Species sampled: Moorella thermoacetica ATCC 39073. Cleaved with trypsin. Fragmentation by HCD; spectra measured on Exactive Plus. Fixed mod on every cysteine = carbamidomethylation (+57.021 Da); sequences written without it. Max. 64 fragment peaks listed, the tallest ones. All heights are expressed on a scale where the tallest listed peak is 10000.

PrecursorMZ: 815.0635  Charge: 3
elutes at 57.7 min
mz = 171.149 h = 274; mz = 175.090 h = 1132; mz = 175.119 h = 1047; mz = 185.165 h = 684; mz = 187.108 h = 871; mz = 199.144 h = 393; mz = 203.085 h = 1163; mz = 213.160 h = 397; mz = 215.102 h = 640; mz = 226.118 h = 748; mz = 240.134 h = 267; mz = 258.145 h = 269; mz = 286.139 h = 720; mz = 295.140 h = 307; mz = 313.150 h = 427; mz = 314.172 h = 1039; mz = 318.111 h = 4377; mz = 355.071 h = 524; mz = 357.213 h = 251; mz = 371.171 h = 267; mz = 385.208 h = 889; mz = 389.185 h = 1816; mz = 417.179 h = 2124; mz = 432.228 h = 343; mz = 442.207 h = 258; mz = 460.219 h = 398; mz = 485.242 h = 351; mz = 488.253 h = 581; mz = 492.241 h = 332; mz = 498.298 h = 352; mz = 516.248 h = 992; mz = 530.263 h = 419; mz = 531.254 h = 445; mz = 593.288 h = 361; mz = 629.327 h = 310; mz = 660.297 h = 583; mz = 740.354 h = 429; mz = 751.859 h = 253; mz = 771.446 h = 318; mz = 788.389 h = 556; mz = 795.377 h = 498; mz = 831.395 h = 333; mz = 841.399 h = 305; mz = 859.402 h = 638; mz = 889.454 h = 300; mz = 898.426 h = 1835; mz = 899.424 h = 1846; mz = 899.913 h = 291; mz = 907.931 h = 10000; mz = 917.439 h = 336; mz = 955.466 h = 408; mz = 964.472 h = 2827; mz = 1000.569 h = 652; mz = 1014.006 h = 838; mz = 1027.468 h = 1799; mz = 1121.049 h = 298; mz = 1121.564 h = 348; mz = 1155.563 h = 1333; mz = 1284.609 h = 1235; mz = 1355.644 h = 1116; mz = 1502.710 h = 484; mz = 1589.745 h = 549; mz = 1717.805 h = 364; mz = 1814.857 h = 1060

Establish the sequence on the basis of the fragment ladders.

With m/z 815.0635 and charge 3+, the precursor has a neutral mass of 2442.169 Da.

y series | from C-terminus | start H2O + H+ (19.018):
y1 175.119: +156.101 = R
y(n) 492.241: +317.122 = possibly M + W
y(n) 593.288: +101.047 = T
y(n) 740.354: +147.066 = F
y(n) 841.399: +101.045 = T
y(n) 898.426: +57.027 = G
y(n) 1027.468: +129.042 = E
y(n) 1155.563: +128.095 = K
y(n) 1284.609: +129.046 = E
y(n) 1355.644: +71.035 = A
y(n) 1502.710: +147.066 = F
y(n) 1589.745: +87.035 = S
y(n) 1717.805: +128.060 = possibly Q, or A + G
y(n) 1814.857: +97.052 = P
Step from the final y ion to the whole peptide (MH+): 628.32 = unidentified residues

b ladder from the N-terminus, baseline proton = 1.007:
b2 203.085: +202.078 = possibly A + M, or D + S, or T + T
b3 318.111: +115.026 = D
b4 417.179: +99.068 = V
b5 516.248: +99.069 = V
b6 629.327: +113.079 = L/I

Partial sequence: [gap 202.078]DVVLP[gap 128.060]SFAEKEGTFT[gap 317.122]R. Mass does not tell L from I, so L stands for either.

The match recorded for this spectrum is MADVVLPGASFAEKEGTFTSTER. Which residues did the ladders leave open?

202.078 Da is MA, whose residues add up to 202.078.
128.060 Da is GA, whose residues add up to 128.059.
317.122 Da is STE, whose residues add up to 317.122.
Total: 2442.174 Da calculated, 2442.169 Da from the precursor.

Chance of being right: 0.99
Interpreted peaks:
171.149,internal VV-CO
175.090,a2
175.119,y1
185.165,internal VL-CO
187.108,internal DV-CO
199.144,internal VV
203.085,b2
213.160,internal VL
215.102,internal DV
226.118,internal PGA
240.134,internal EK-H2O
258.145,internal EK
286.139,internal ADV
313.150,internal PGAS
314.172,internal DVV
318.111,b3
385.208,internal ADVV
389.185,a4
417.179,b4
460.219,internal PGASF
488.253,a5
492.241,y4
516.248,b5
531.254,internal PGASFA
593.288,y5
629.327,b6
740.354,y6
751.859,y13^2
795.377,y14^2
841.399,y7
859.402,y16^2
898.426,y8
899.424,y17-NH3^2
907.931,y17^2
917.439,b18-NH3^2
955.466,y18-H2O^2
964.472,y18^2
1014.006,y19^2
1027.468,y9
1121.049,y21^2
1155.563,y10
1284.609,y11
1355.644,y12
1502.710,y13
1589.745,y14
1717.805,y16
1814.857,y17